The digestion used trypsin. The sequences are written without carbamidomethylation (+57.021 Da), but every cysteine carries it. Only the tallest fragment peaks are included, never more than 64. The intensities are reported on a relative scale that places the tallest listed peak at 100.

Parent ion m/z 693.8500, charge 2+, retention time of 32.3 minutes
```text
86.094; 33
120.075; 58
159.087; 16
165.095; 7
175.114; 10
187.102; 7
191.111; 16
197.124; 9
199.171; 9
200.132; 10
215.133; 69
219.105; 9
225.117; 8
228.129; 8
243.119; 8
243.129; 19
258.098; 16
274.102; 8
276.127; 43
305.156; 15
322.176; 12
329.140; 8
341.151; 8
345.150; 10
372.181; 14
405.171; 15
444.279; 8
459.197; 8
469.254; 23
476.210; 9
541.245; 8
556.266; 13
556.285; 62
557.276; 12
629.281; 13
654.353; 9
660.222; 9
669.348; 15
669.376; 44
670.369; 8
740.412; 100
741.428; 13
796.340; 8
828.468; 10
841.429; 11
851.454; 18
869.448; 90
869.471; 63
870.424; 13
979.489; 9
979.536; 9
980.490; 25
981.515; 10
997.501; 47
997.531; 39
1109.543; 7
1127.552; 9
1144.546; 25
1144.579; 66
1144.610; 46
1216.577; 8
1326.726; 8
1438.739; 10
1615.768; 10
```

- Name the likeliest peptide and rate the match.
  EIFQEALSFFR
Match probability: 99%

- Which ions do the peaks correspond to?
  {"immonium L/I": 86.094, "y2-NH3+": 305.156, "y3+": 469.254, "int. FQEA": 476.210, "y4+": 556.285, "b5-H2O+": 629.281, "y5+": 669.376, "y6+": 740.412, "y7-H2O+": 851.454, "y7+": 869.448, "y8-H2O+": 979.489, "y8-NH3+": 980.490, "y8+": 997.501, "y9-NH3+": 1127.552, "y9+": 1144.579}

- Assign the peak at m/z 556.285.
  Ion: y4+. m/z: 556.285. Corresponds to the last 4 residues (SFFR), charge 1+.

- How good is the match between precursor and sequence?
  The calculated value is m/z 693.8563, and the resulting error is -9.0 ppm.

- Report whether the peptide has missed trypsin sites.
  Count: 0.

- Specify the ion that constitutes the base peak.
  The ion at m/z 740.412 is y6+, corresponding to the last 6 residues (ALSFFR), charge 1+.